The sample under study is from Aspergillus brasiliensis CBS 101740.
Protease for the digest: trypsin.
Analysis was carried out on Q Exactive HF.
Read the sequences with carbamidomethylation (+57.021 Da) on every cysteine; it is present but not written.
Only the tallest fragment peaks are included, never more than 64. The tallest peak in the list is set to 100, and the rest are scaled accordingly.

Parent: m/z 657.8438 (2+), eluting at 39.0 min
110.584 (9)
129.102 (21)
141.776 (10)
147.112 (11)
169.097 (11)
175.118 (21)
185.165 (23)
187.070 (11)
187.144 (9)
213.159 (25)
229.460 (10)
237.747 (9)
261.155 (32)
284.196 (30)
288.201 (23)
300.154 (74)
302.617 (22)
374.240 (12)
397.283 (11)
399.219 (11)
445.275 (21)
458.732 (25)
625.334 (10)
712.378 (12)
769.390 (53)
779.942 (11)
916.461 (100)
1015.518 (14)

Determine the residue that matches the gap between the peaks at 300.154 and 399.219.
The interval measures 99.065 and matches valine (V), residue mass 99.068.

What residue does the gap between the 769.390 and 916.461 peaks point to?
For a gap of 147.071, the match is phenylalanine (F), with residue mass 147.068.

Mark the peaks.
- y1, 175.118
- int LV-CO, 185.165
- b2, 187.070
- int LV, 213.159
- y2, 288.201
- b3, 300.154
- b4, 399.219
- y8^2+, 458.732
- y5, 625.334
- y7, 769.390
- y8, 916.461
- y9, 1015.518

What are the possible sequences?
1. ADLVFGSHAELR - almost certain, 99%

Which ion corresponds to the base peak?
m/z 916.461 is y8: the last 8 residues (FGSHAELR), charge 1+.

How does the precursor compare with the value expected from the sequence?
We calculate m/z 657.8437, so the error is +0.2 ppm.

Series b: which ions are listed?
b2, b3 and b4.

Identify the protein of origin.
Catalase-peroxidase (katG, A0A1L9UU10), residues 707 to 718.